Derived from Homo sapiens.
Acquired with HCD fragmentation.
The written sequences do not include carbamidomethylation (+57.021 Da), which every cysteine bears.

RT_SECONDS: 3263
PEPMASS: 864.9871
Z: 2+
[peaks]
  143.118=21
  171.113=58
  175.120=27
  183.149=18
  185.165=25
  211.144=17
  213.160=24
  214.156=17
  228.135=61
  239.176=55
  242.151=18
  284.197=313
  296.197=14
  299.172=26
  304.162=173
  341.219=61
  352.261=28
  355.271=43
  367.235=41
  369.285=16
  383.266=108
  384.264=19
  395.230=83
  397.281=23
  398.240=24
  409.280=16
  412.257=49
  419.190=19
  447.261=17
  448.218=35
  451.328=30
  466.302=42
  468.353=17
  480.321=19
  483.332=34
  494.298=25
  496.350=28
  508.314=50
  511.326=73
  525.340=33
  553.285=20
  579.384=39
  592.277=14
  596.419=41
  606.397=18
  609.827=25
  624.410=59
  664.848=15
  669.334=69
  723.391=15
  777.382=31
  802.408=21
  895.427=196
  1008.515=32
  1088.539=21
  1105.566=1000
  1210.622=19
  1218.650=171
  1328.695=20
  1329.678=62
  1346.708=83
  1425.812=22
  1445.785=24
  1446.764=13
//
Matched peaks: [(143.118, "a2+"), (171.113, "b2+"), (175.120, "y1+"), (183.149, "int LP-CO"), (185.165, "int LV-CO"), (211.144, "int LP"), (213.160, "int LV"), (214.156, "int QL-CO"), (228.135, "int VQ"), (242.151, "int QL"), (284.197, "b3+"), (304.162, "y2+"), (341.219, "int LVQ"), (355.271, "a4+"), (383.266, "b4+"), (419.190, "y3+"), (448.218, "y7++"), (483.332, "a5+"), (494.298, "b5-NH3+"), (511.326, "b5+"), (553.285, "y9++"), (592.277, "int PEHID"), (606.397, "b6-H2O+"), (609.827, "y10++"), (624.410, "b6+"), (664.848, "y11-H2O++"), (669.334, "y5+"), (723.391, "y12++"), (895.427, "y7+"), (1008.515, "y8+"), (1088.539, "y9-NH3+"), (1105.566, "y9+"), (1218.650, "y10+"), (1328.695, "y11-H2O+"), (1329.678, "y11-NH3+"), (1346.708, "y11+"), (1425.812, "b13+"), (1445.785, "y12+")]
Peptide call: GLLVQLPLPEHIDER
P(correct): 0.99
Molecular formula: C78H129N21O23 | Theoretical neutral mass: 1727.9570 Da | Mass error: +1.5 ppm | Explained intensity: 79% | Protein's organism: Homo sapiens | Stretches of unproven order: G1-L2, P9-E10, H11-I12